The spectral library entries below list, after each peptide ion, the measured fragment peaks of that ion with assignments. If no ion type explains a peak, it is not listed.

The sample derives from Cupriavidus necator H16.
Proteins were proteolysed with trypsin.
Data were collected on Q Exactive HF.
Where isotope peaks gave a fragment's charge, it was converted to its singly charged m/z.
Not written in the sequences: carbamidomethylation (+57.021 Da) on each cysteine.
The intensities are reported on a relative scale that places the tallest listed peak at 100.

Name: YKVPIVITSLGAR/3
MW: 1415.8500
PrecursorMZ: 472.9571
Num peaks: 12
136.076 43 imm. Y
175.120 54 y1
286.151 26 y3-NH3
303.177 54 y3
310.211 22 int VPI
391.237 19 b3
399.236 20 y4-NH3
416.262 23 y4
503.291 51 y5
601.362 22 b5
604.342 100 y6
717.428 24 y7
P(correct): 0.98

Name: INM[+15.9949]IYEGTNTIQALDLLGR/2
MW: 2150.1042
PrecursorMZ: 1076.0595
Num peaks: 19
136.076 24 imm. Y
175.119 22 y1
187.072 9 int EG
228.134 56 b2
229.118 13 int LD
232.140 53 y2
233.132 30 int M[+15.9949]I-CO
261.127 12 int M[+15.9949]I
262.085 46 int NM[+15.9949]
311.174 11 b3-CH4SO
345.226 17 y3
375.170 100 b3
458.308 46 y4
573.332 25 y5
757.455 19 y7
885.506 17 y8
1371.766 43 y13
1500.787 60 y14
1663.856 64 y15
P(correct): 0.99

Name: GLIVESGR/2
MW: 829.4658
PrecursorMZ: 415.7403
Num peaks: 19
102.055 3 imm. E
112.087 4 imm. R-NH3
143.118 100 a2
158.092 14 y1-NH3
171.113 32 b2
175.119 12 y1
185.165 35 int IV-CO
201.124 5 int VE-CO
213.160 11 int IV
215.114 6 y2-NH3
229.118 5 int VE
232.141 4 y2
284.196 11 b3
302.146 11 y3-NH3
319.172 35 y3
430.206 6 y4-H2O
448.215 65 y4
547.285 85 y5
660.368 32 y6
P(correct): 0.99